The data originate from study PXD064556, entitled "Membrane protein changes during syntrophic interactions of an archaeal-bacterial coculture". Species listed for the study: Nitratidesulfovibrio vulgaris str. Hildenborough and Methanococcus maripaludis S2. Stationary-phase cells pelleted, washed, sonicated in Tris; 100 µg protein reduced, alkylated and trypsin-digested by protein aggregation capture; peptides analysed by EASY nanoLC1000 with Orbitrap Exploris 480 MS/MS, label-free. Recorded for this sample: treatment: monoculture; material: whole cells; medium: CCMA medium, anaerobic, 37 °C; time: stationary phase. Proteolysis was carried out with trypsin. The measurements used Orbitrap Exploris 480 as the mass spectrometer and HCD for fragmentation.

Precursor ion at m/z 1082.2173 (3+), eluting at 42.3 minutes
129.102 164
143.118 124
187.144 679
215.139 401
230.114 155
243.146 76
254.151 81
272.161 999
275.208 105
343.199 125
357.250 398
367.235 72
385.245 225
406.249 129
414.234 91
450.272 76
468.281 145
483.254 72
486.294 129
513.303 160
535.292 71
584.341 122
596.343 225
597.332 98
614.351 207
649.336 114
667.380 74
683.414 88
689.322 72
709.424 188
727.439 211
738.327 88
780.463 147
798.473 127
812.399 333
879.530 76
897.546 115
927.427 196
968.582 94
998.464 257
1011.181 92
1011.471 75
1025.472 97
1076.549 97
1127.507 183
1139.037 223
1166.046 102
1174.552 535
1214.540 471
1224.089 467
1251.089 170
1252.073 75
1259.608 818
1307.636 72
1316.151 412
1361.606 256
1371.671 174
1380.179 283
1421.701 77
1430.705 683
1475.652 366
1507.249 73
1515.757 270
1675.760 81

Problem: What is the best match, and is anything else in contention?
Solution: TLGITQLAVAINKMDTVNFSEADYNEMKK
Assignment confidence: confident

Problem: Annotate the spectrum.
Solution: 272.161 is b(3) | 1259.608 is y(22)^2+ | 1430.705 is y(25)^2+ | 187.144 is a(2) | 1174.552 is y(20)^2+ | 1214.540 is y(10) | 1224.089 is y(21)^2+ | 1316.151 is y(23)^2+ | 215.139 is b(2) | 357.250 is a(4) | 1475.652 is y(12) | 812.399 is y(6) | 1380.179 is y(24)^2+ | 1515.757 is y(27)^2+ | 998.464 is y(8) | 1361.606 is y(11) | 596.343 is b(6)-H2O | 385.245 is b(4) | 1139.037 is y(19)^2+ | 727.439 is b(7) | 614.351 is b(6) | 927.427 is y(7) | 709.424 is b(7)-H2O | 1127.507 is y(9) | 1371.671 is y(24)-NH3^2+ | 1251.089 is y(22)-NH3^2+ | 129.102 is y(1)-H2O | 230.114 is int TQ | 780.463 is b(8)-H2O | 468.281 is b(5)-H2O | 406.249 is y(3) | 486.294 is b(5) | 798.473 is b(8) | 343.199 is int ITQ | 897.546 is b(9) | 649.336 is y(5) | 275.208 is y(2) | 1166.046 is y(20)-NH3^2+ | 597.332 is b(6)-NH3 | 1076.549 is precursor-NH3^3+ | 1025.472 is y(17)^2+ | 968.582 is b(10) | 414.234 is int TQLA | 738.327 is y(12)^2+ | 254.151 is b(3)-H2O | 1675.760 is y(14) | 1421.701 is y(25)-H2O^2+ | 243.146 is int NK | 879.530 is b(9)-H2O | 1507.249 is y(27)-NH3^2+ | 1307.636 is y(23)-NH3^2+ | 367.235 is b(4)-H2O | 535.292 is y(4)